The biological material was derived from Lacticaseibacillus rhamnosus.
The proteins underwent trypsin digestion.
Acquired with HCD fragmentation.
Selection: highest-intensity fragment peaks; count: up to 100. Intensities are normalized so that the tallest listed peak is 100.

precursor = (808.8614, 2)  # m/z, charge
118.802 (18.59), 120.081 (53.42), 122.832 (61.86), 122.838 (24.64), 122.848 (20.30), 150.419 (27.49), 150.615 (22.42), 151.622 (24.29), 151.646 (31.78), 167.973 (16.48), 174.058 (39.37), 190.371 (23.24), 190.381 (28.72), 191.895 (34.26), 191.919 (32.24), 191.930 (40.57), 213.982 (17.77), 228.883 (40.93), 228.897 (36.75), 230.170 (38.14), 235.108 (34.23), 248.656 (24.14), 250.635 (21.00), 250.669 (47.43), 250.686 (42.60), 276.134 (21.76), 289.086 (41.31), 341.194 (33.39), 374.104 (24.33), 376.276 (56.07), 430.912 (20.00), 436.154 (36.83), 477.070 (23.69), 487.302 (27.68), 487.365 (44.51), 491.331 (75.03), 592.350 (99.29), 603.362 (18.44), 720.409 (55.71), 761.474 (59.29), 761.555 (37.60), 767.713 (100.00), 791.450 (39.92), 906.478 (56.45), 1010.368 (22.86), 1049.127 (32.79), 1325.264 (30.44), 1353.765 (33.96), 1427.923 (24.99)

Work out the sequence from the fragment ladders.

Since the precursor at m/z 808.8614 has charge 2+, its neutral mass is 1615.708 Da.

Reading from the C-terminal end, the y series starts at water plus a proton (19.018):
y1 376.276: +357.258 = K(+229.16)
y3 592.350: +216.074 = tentatively C + L/I, or D + T, or E + S, order unknown
y4 720.409: +128.059 = Q
y5 791.450: +71.041 = A
y6 906.478: +115.028 = D
From the final y ion to the whole peptide (MH+): 710.24 = a gap that this step does not resolve

Beginning at a proton (1.007), read the b ions from the N-terminus:
b1 174.058: +173.051 = M with the terminal +42.01
b2 289.086: +115.028 = D
b3 436.154: +147.068 = F

Joining the ladders at b 436.154 and y 906.478: 275.09 = tentatively M(+15.99) + Q, order unknown

Together the steps give [+42.0106]-MDF<275.09>DAQ<216.074>K[+229.1629], with each open stretch written as its mass.

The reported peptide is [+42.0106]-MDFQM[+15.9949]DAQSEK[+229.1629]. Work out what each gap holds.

QM[+15.9949] accounts for the 275.09 gap (calc. 275.094).
SE accounts for the 216.074 gap (calc. 216.075).
The peptide's calculated mass is 1615.706 Da.

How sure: high
Ion assignments:
120.081	F immonium
174.058	b1
230.170	tag ion
289.086	b2
376.276	y1
436.154	b3
592.350	y3
720.409	y4
791.450	y5
906.478	y6